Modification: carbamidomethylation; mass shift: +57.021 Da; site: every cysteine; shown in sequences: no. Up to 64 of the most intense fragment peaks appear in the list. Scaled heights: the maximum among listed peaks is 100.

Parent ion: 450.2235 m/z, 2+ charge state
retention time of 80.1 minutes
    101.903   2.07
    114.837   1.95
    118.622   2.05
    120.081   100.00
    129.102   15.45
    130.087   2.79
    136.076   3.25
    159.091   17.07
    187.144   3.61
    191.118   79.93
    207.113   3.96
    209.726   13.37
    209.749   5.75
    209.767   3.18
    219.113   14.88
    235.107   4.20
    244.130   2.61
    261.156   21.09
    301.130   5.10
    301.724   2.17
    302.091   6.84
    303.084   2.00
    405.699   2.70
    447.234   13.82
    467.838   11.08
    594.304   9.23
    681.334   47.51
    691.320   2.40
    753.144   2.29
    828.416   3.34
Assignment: AFSFWNK
How sure: confident
PTMs: none
Monoisotopic mass: 898.4337 Da
Explained intensity: 84%
Protein match: Nucleoid occlusion protein (BSQ49_10740, A0A3Q8CKW1)
Position in protein: 2-8
Organism: Liquorilactobacillus hordei
Neutral mass: 898.432 Da
Matched peaks:
| m/z | ion |
|---|---|
| 261.156 | y2+ |
| 447.234 | y3+ |
| 594.304 | y4+ |
| 681.334 | y5+ |
| 219.113 | b2+ |
| 129.102 | y1-H2O+ |
| 130.087 | y1-NH3+ |
| 244.130 | y2-NH3+ |
| 405.699 | y6-H2O++ |
| 191.118 | a2+ |
| 207.113 | internal FS-CO |
| 235.107 | internal FS |
| 301.130 | internal WN |
| 120.081 | F immonium |
| 159.091 | W immonium |

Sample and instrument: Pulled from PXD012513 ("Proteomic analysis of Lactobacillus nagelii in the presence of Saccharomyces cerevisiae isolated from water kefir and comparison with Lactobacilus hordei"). Recorded for this sample: organism: Liquorilactobacillus hordei; strain: TMW 1.1822; material: whole culture cells; treatment: none (single culture); time: 10 hour; medium: water kefir medium. The peptides come from proteins digested with trypsin. Measured on Q Exactive HF (HCD).